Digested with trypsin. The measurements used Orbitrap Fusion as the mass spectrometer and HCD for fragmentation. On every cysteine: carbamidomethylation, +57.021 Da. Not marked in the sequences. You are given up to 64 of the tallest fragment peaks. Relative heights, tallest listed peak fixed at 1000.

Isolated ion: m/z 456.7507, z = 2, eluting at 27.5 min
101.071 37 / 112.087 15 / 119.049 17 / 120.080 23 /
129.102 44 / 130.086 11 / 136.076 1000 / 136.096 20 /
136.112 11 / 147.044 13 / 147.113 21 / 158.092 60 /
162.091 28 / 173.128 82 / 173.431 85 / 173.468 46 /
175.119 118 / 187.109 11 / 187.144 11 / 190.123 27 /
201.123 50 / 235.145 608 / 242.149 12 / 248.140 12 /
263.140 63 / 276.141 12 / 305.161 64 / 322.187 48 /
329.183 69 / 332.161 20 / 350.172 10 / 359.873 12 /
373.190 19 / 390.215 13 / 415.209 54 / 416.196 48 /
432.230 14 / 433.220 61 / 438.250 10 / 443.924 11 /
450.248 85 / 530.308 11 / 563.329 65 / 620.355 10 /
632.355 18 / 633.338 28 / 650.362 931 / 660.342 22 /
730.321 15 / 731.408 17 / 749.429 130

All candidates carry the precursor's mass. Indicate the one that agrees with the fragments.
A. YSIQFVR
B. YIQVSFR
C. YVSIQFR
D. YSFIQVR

C (YVSIQFR).

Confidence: very high, 99%
Marked peaks: 136.076 immonium Y, 650.362 y5+, 235.145 a2+, 749.429 y6+, 175.119 y1+, 450.248 y3+, 173.128 int SI-CO, 329.183 int SIQ, 563.329 y4+, 305.161 y2-NH3+, 263.140 b2+, 433.220 y3-NH3+, 158.092 y1-NH3+, 201.123 int SI, 322.187 y2+, 101.071 immonium Q, 633.338 y5-NH3+, 120.080 immonium F, 332.161 b3-H2O+, 632.355 y5-H2O+, 112.087 immonium R-NH3, 242.149 int IQ, 187.109 int VS, 350.172 b3+